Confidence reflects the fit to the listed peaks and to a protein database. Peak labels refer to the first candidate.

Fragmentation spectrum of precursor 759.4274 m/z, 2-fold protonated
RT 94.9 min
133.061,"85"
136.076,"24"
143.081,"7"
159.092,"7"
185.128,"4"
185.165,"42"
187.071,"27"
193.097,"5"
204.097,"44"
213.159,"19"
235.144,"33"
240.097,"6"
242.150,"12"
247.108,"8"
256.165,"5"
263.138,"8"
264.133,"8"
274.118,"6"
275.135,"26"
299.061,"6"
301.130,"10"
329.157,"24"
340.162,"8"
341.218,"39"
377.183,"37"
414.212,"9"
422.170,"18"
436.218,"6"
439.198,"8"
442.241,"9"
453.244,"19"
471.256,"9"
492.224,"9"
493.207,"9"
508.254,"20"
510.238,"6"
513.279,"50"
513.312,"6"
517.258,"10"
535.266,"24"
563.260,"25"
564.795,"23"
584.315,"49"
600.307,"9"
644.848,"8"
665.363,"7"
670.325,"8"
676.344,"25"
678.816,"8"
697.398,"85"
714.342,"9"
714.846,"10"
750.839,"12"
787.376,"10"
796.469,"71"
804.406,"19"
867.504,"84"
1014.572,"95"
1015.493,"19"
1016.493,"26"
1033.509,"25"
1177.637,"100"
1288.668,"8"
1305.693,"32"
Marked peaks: y3 +GD(-18.01)R (329.157) | y4 +I (442.241) | y5 +A (513.279) | y6 +A (584.315) | y7 +I (697.398) | y8 +V (796.469) | y9 +A (867.504) | y10 +F (1014.572) | y11 +Y (1177.637) | y12 +Q (1305.693) | b2 +VI (213.159) | b3 +Q (341.218) | y12-NH3 (1288.668) | a2 (185.165) | AA internal (143.081) | IA internal (185.128) | IQ internal (242.150) | IAA internal (256.165) | QYF internal (439.198) | QYFA internal (510.238) | Imm-Y (136.076)
Matches:
- VIQYFAVIAAIGD(-18.01)R (85%)
Formula: C72H112N18O18; Error: +0.0 ppm; Cleavages seen: 10 of 13; Observed mass: 1516.840 Da

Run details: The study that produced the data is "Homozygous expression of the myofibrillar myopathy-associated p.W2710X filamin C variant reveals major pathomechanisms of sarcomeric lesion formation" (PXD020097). The biological material was derived from Mus musculus. The sample: material: soleus muscle fiber sarcoplasm, laser-microdissected; extract: tryptic digest. The enzyme used for digestion was trypsin. The measurements were made on Q Exactive.